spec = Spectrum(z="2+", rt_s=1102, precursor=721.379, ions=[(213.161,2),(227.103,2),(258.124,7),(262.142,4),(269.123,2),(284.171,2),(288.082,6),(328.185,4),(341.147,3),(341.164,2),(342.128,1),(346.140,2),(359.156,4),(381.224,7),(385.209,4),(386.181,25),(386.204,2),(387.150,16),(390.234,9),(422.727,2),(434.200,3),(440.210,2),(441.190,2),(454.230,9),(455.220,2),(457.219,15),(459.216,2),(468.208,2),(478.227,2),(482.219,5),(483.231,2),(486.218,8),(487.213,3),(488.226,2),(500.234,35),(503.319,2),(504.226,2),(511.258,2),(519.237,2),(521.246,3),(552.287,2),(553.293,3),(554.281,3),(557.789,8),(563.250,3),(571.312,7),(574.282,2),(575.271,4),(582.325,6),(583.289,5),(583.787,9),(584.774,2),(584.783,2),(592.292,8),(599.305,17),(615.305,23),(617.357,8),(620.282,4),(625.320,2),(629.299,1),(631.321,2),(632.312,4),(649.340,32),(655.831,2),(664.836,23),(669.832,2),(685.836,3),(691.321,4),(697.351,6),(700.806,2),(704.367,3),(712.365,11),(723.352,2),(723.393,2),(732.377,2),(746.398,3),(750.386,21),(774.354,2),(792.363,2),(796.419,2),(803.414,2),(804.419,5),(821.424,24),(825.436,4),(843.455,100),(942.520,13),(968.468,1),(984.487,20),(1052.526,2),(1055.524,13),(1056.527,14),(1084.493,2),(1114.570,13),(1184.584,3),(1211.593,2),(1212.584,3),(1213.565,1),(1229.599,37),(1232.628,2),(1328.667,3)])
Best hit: IVDGDVPENLKDK (firm, 99%)
Elemental formula: C62H104N16O23
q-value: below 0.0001
Neutral mass: 1440.743 Da
Order not fixed by the main ion series: D12-K13
Annotation:
* 213.161 = b2
* 227.103 = internal PE
* 262.142 = y2
* 288.082 = internal DGD
* 328.185 = b3
* 341.147 = internal PEN
* 385.209 = b4
* 387.150 = internal VDGD
* 390.234 = y3
* 440.210 = internal VPEN
* 454.230 = internal PENL
* 482.219 = b5-H2O
* 500.234 = b5
* 503.319 = y4
* 557.789 = y10++
* 571.312 = a6
* 582.325 = internal PENLK
* 599.305 = b6
* 615.305 = y11++
* 617.357 = y5
* 655.831 = y12-H2O++
* 664.836 = y12++
* 697.351 = internal PENLKD
* 712.365 = parent-H2O++
* 746.398 = y6
* 825.436 = y7-H2O
* 843.455 = y7
* 942.520 = y8
* 1052.526 = b10
* 1114.570 = y10
* 1211.593 = y11-H2O
* 1212.584 = y11-NH3
* 1229.599 = y11
* 1328.667 = y12
Another precursor seems to contribute: AWQAYATPGNPHK [z=2] - b2 258.124, y2 284.171, y3 381.224, b3 386.181, b4 457.219, y5 552.287, b5 620.282, y6 649.340, b6 691.321, y7 750.386, b7 792.363, y8 821.424, y9 984.487, y10 1055.524

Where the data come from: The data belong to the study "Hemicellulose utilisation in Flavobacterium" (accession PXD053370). The biological material was derived from Flavobacterium sp. F52. Experimental condition: strain: DSM2064 (UW101); material: whole cells; medium: minimal A medium with xyloglucan. The proteins were cleaved with trypsin. Source instrument: Orbitrap Fusion.